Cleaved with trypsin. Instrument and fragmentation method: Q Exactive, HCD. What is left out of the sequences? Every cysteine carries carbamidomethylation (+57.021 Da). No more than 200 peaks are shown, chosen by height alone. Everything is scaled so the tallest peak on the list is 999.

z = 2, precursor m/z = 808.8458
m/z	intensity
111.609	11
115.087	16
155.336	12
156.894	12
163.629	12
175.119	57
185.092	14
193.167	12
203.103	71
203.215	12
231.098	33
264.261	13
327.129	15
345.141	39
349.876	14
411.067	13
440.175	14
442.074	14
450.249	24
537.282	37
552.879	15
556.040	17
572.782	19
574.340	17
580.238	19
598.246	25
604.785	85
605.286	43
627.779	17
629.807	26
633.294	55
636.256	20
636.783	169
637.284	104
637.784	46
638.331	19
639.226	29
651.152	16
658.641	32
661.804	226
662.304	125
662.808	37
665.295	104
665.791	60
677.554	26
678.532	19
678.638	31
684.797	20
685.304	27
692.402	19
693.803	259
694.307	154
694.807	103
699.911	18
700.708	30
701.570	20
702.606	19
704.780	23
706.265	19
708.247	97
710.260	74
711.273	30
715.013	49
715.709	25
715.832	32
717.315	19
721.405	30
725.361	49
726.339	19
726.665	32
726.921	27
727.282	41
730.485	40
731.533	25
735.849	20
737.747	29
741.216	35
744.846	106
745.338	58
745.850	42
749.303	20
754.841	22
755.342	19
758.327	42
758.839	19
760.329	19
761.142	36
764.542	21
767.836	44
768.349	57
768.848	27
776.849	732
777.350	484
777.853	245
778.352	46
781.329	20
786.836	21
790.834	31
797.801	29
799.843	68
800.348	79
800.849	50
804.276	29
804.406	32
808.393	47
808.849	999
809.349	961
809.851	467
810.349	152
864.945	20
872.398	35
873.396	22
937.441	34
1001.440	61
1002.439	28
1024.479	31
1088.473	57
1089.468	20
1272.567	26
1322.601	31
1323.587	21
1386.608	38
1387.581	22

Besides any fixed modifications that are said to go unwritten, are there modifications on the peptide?
Yes, the following: oxidation on M9 and oxidation on M13.

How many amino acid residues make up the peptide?
Number of residues: 15.

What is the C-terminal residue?
It is arginine (R).

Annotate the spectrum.
175.119 -> y1, 203.103 -> a2, 231.098 -> b2, 327.129 -> b4-H2O, 345.141 -> b4, 450.249 -> y3, 537.282 -> y4, 598.246 -> b7-H2O, 604.785 -> y11-CH4SO(2+), 605.286 -> y11-CH4SO(2+) M+1, 627.779 -> y11-H2O(2+), 633.294 -> y12-CH4SO(2+), 636.783 -> y11(2+), 637.284 -> y11(2+) M+1, 637.784 -> y11(2+) M+2, 638.331 -> y5, 661.804 -> y13-CH4SO(2+), 662.304 -> y13-CH4SO(2+) M+1, 662.808 -> y13-CH4SO(2+) M+2, 665.295 -> y12(2+), 665.791 -> y12(2+) M+1, 684.797 -> y13-H2O(2+), 685.304 -> y13-H2O(2+) M+1, 693.803 -> y13(2+), 694.307 -> y13(2+) M+1, 694.807 -> y13(2+) M+2, 725.361 -> y6, 758.327 -> y14(2+), 776.849 -> p-CH4SO(2+), 777.350 -> p-CH4SO(2+) M+1, 777.853 -> p-CH4SO(2+) M+2, 778.352 -> p-CH4SO(2+) M+3, 799.843 -> p-H2O(2+), 800.348 -> p-H2O(2+) M+1, 800.849 -> p-H2O(2+) M+2, 808.849 -> p(2+), 809.349 -> p(2+) M+1, 809.851 -> p(2+) M+2, 810.349 -> p(2+) M+3, 872.398 -> y7, 873.396 -> y7 M+1, 937.441 -> y8-CH4SO, 1001.440 -> y8, 1002.439 -> y8 M+1, 1024.479 -> y9-CH4SO, 1088.473 -> y9, 1089.468 -> y9 M+1, 1272.567 -> y11, 1322.601 -> y13-CH4SO, 1386.608 -> y13

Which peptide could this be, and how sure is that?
{"TEGGPSSEM(ox)STSM(ox)KR": 0.99}

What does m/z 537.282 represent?
The signal at m/z 537.282 is annotated y4: the last 4 residues (SMKR), charge 1+.

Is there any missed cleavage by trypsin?
1 missed, following K14.

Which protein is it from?
m7GpppN-mRNA hydrolase (DCP2, P53550), residues 842 to 856.